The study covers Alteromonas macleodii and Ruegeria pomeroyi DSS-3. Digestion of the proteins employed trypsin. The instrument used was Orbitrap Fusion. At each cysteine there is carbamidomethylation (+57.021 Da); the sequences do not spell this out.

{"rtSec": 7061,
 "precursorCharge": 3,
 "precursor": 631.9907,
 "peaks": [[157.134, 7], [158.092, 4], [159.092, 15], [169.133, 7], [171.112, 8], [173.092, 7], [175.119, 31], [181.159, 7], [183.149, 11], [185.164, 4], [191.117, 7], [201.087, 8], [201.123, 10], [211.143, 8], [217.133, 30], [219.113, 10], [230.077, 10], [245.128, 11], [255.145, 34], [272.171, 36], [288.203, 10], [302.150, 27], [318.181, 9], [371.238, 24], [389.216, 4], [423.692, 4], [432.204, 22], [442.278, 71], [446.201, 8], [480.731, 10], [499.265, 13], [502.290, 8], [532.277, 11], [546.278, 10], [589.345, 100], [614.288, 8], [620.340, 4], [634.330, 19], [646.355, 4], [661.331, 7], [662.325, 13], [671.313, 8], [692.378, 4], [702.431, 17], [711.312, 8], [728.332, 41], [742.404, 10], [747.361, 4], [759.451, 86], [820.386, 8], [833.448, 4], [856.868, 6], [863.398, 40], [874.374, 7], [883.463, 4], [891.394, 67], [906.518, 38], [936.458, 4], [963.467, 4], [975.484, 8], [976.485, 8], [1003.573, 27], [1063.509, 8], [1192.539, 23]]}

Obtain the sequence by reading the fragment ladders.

The neutral mass calculated from the precursor m/z 631.9907 and charge 3+ is 1892.950 Da.

y series, read from the C-terminus, starting from water plus a proton (19.018):
y1 175.119: +156.101 = R
y2 272.171: +97.052 = P
y3 371.238: +99.067 = V
y4 442.278: +71.040 = A
y5 589.345: +147.067 = F
y6 702.431: +113.086 = L/I
y7 759.451: +57.020 = G
y8 906.518: +147.067 = F
y9 1003.573: +97.055 = P
From the end of the y ladder to the whole peptide (MH+): 890.38 = a gap of unknown composition

b ions, from the N-terminus, starting at a proton (1.007):
b2 230.077: +229.070 = maybe D + N; order not shown
b4 499.265: +269.188 = maybe L/I + R; order not shown
b5 614.288: +115.023 = D
b6 728.332: +114.044 = N
b7 891.394: +163.062 = Y
b? 1192.539: +301.145 = a gap of unknown composition

Together the steps give (229.070 Da)(269.188 Da)DNYPFGLFAVPR, with each open stretch written as its mass. Mass does not tell L from I, so L stands for either.

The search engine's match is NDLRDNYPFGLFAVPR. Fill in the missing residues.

ND accounts for the 229.070 gap (calc. 229.070).
LR accounts for the 269.188 gap (calc. 269.185).
Whole peptide: calculated 1892.953 Da, measured 1892.950.

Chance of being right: 99%
Peak identities: 158.09 = y1-17, 171.11 = internal-GL, 175.12 = y1, 191.12 = internal-FA-28, 217.13 = internal-PF-28, 219.11 = internal-FA, 230.08 = b2, 245.13 = internal-PF, 255.15 = y2-17, 272.17 = y2, 302.15 = internal-PFG, 318.18 = internal-FGL, 371.24 = y3, 389.22 = internal-GLFA, 442.28 = y4, 446.20 = b7^2+, 499.27 = b4, 502.29 = y9^2+, 589.35 = y5, 614.29 = b5, 702.43 = y6, 711.31 = b6-17, 728.33 = b6, 759.45 = y7, 863.40 = a7, 874.37 = b7-17, 891.39 = b7, 906.52 = y8, 1003.57 = y9, 1192.54 = b10